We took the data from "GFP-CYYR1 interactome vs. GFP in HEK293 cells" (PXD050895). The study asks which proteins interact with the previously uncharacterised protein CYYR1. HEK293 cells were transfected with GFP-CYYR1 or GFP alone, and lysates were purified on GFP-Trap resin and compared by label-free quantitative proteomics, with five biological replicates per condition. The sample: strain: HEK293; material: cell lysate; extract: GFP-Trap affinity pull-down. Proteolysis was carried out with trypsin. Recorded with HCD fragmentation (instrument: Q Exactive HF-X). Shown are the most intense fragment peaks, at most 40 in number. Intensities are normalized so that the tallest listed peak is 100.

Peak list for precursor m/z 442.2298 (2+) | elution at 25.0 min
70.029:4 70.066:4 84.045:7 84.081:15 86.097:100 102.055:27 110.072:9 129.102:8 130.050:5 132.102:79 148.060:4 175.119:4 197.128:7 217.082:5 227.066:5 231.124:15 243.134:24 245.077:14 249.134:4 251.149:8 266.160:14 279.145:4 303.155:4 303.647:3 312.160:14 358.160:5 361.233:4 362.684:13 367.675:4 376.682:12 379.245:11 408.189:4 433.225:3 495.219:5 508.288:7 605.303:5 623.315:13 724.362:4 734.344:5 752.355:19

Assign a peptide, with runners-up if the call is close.
KHLEDEL, 0.99

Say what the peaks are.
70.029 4 unassigned
70.066 4 unassigned
84.045 7 immonium E-H2O
84.081 15 immonium K-NH3
86.097 100 immonium L/I
102.055 27 immonium E
110.072 9 immonium H
129.102 8 unassigned
130.050 5 unassigned
132.102 79 y1
148.060 4 unassigned
175.119 4 unassigned
197.128 7 unassigned
217.082 5 ED-CO internal
227.066 5 ED-H2O internal
231.124 15 unassigned
243.134 24 y2-H2O
245.077 14 ED internal
249.134 4 b2-NH3
251.149 8 HL internal
266.160 14 b2
279.145 4 unassigned
303.155 4 b5-H2O 2+
303.647 3 b5-NH3 2+
312.160 14 b5 2+
358.160 5 y3-H2O
361.233 4 b3-H2O
362.684 13 unassigned
367.675 4 b6-H2O 2+
376.682 12 b6 2+
379.245 11 b3
408.189 4 unassigned
433.225 3 precursor-H2O 2+
495.219 5 HLED internal
508.288 7 b4
605.303 5 b5-H2O
623.315 13 b5
724.362 4 a6
734.344 5 b6-H2O
752.355 19 b6

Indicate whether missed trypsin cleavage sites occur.
The enzyme failed to cut after K1, giving a count of 1.

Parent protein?
Thioredoxin domain-containing protein 12 (TXNDC12, O95881), residues 166 to 172.

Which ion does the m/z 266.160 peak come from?
At m/z 266.160 the ion is b2, which denotes the first 2 residues (KH), charge 1+.